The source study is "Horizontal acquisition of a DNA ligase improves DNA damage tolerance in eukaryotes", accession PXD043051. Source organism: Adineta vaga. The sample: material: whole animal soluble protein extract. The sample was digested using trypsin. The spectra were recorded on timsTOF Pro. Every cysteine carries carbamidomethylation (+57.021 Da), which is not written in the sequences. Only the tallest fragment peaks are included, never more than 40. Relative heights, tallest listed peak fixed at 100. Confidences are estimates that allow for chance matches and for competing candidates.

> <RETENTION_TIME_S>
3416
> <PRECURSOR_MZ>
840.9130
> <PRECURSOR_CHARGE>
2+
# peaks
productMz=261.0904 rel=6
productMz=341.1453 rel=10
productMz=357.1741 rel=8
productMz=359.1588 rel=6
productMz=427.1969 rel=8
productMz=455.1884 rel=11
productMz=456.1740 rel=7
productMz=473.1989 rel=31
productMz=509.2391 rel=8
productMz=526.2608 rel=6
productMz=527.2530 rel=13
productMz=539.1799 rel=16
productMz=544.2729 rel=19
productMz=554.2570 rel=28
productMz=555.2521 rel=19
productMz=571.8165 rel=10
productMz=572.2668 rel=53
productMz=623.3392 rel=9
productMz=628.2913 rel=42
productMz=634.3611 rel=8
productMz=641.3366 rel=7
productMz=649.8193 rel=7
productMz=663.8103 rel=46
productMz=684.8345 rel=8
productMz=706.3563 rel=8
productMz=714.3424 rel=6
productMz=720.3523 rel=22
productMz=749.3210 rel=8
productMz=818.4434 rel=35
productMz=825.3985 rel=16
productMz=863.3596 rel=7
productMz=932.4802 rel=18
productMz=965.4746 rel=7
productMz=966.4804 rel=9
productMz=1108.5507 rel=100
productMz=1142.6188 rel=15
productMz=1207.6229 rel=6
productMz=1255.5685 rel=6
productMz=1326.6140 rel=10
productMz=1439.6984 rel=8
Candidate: MEYDPINPSPYNIK
Posterior probability: 90%
Modified residues: none | Formula: C76H113N17O24S | Theoretical neutral mass: 1679.7865 Da | Mass error: +14.8 ppm | Bonds covered: 5 of 13 | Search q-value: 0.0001 | Order taken from the database: M1-E2, Y3-D4, P5-I6, P8-S9, P10-K14
Peak identities:
818.4434	y7
932.4802	y8
539.1799	b4
1142.6188	y10
571.8165	y10++
749.3210	b6
634.3611	y5
863.3596	b7
261.0904	b2